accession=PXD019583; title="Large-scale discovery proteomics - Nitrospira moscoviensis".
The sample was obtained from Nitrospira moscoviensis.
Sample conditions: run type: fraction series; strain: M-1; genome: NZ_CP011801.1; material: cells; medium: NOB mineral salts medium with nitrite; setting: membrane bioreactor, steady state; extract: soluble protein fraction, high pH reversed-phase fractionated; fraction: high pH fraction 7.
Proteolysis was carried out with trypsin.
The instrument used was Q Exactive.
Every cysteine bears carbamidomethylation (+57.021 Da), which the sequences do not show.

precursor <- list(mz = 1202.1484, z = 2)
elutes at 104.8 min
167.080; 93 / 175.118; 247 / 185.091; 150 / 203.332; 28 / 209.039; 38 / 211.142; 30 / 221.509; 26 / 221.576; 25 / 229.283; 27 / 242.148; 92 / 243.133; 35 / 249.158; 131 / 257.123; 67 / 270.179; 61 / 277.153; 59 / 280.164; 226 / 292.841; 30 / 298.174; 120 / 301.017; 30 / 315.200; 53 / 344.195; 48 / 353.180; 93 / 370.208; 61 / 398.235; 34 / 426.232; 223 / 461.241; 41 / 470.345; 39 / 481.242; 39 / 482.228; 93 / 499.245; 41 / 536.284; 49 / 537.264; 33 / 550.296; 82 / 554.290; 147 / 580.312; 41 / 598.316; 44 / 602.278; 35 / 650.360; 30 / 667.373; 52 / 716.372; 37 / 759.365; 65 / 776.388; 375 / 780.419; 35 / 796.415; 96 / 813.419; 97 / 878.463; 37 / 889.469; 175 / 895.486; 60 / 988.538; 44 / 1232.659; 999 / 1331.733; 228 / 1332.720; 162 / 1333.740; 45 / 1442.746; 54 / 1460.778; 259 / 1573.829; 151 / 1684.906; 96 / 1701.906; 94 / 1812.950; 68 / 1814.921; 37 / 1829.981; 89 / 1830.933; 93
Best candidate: YLPSIQQLEVPFVLPEFIDR
Conf.: confident, 99%
Modifications: none
Molecular formula: C115H175N25O31
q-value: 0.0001
Protein match: Uncharacterized protein (NITMOv2_4865, A0A0K2GJV2)
Protein's organism: Nitrospira moscoviensis
Precursor neutral mass: 2402.282 Da
Order not shown by the fragments: Y1-L2, P3-S4, P11-F12, P15-E16, F17-D19
Ion assignments:
m/z 167.08: internal PS-H2O
m/z 175.12: y1
m/z 185.09: internal PS
m/z 211.14: internal LP
m/z 242.15: internal IQ
m/z 243.13: internal LE
m/z 249.16: a2
m/z 257.12: internal QQ
m/z 277.15: b2
m/z 280.16: internal LPS-H2O
m/z 298.17: internal LPS
m/z 344.20: internal VPF
m/z 370.21: internal IQQ
m/z 426.23: internal PSIQ
m/z 461.24: b4
m/z 499.25: internal QQLE
m/z 550.30: y4
m/z 554.29: internal PSIQQ
m/z 602.28: internal PEFID
m/z 667.37: internal PSIQQL
m/z 759.37: y6-NH3
m/z 776.39: y6
m/z 813.42: b7-NH3
m/z 889.47: y7
m/z 988.54: y8
m/z 1232.66: y10
m/z 1331.73: y11
m/z 1442.75: y12-H2O
m/z 1460.78: y12
m/z 1573.83: y13
m/z 1684.91: y14-NH3
m/z 1701.91: y14
m/z 1812.95: y15-NH3
m/z 1829.98: y15